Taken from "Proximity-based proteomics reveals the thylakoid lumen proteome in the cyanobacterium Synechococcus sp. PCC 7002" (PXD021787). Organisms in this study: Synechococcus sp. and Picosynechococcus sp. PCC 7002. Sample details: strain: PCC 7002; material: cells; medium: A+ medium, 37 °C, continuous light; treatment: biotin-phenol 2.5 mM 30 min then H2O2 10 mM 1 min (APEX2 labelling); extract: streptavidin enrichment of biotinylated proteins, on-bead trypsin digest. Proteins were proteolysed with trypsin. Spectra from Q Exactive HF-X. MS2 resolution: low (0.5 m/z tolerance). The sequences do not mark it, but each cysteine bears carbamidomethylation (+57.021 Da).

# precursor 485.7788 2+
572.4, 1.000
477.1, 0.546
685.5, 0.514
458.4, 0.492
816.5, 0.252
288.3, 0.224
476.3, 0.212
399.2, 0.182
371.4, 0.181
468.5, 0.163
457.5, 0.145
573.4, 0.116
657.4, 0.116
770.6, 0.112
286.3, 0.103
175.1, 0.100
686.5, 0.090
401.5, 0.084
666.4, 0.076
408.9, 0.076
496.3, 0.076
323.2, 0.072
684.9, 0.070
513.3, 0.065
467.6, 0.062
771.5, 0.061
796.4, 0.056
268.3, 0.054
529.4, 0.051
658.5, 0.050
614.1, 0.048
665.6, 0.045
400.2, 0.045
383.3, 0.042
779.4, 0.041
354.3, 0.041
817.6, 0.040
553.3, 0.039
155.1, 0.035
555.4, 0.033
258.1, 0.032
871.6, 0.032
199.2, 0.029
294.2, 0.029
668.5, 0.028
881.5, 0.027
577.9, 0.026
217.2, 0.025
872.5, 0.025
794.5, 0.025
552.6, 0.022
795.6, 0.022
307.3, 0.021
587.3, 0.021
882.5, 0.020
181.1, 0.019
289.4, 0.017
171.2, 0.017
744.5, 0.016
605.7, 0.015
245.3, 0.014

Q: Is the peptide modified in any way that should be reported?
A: No, nothing to report.

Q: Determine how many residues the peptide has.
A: Residue count: 9.

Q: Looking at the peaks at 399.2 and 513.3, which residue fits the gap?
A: Delta = 114.1; match: asparagine (N) (residue mass 114.0).

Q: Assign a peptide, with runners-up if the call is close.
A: GPMLNGIIR
Match confidence: 99%

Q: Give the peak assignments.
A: 155.1 b2, 175.1 y1, 258.1 a3, 268.3 b3-H2O, 286.3 b3, 288.3 y2, 371.4 a4, 383.3 y3-H2O, 399.2 b4, 400.2 b4 13C, 401.5 y3, 408.9 y7²⁺, 457.5 y8²⁺, 458.4 y4, 477.1 precursor-H2O²⁺, 496.3 b5-NH3, 513.3 b5, 553.3 b6-NH3, 555.4 y5-NH3, 572.4 y5, 573.4 y5 13C, 665.6 b7-H2O, 666.4 b7-NH3, 668.5 y6-NH3, 685.5 y6, 686.5 y6 13C, 779.4 b8-NH3, 796.4 b8, 816.5 y7, 817.6 y7 13C

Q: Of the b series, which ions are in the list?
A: b2, b3, b4, b5 and b8.

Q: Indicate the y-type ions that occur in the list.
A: y1, y2, y3, y4, y5, y6, y7 and y8.

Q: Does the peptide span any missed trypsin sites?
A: None.